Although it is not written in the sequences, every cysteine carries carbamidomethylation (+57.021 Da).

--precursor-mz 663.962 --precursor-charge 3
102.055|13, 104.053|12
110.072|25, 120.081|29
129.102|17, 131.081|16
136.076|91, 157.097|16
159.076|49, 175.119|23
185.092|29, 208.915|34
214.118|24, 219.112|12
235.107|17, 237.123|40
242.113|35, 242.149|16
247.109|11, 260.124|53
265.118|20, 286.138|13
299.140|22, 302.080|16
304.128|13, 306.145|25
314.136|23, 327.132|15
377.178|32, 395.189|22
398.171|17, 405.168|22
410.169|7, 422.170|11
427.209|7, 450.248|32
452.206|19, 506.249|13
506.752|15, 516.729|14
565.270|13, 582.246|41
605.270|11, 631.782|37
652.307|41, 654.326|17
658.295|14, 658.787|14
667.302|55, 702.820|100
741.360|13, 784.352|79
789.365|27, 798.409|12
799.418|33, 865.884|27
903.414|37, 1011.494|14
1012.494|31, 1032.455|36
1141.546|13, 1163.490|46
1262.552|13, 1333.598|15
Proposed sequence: TGTYYAAVMENHSDFAGR (almost certain)
PTMs: none | Formula: C86H124N24O29S | Calculated mass: 1988.8687 Da | Cleavages seen: 14 of 17 | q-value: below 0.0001 | Observed mass: 1988.864 Da
Peaks accounted for: y13 2+ = 702.820; imm(Y) = 136.076; y14 2+ = 784.352; y12 2+ = 667.302; b3 = 260.124; b2 = 159.076; y10 = 1163.490; y10 2+ = 582.246; y6 = 652.307; internal TY-CO = 237.123; y11 2+ = 631.782; y8 = 903.414; y9 = 1032.455; b3-H2O = 242.113; y4 = 450.248; imm(F) = 120.081; y7 = 789.365; y15 2+ = 865.884; internal YAA = 306.145; imm(H) = 110.072; y1 = 175.119; y7 2+ = 395.189; internal YY-CO = 299.140; internal TY = 265.118; y8 2+ = 452.206; internal YA = 235.107; internal YYA = 398.171; internal AAV = 242.149; a2 = 131.081; y12 = 1333.598; internal YY = 327.132; y12-NH3 2+ = 658.787; p-NH3 3+ = 658.295; y9 2+ = 516.729; y5 = 565.270; y11 = 1262.552; imm(E) = 102.055; imm(M) = 104.053; internal FA = 219.112; internal TY-H2O = 247.109

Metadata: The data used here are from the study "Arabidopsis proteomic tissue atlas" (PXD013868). The sample derives from Arabidopsis thaliana. The sample: strain: Columbia-0; genotype: wild type. Digestion of the proteins employed trypsin. The measurements used Q Exactive HF as the mass spectrometer and HCD for fragmentation.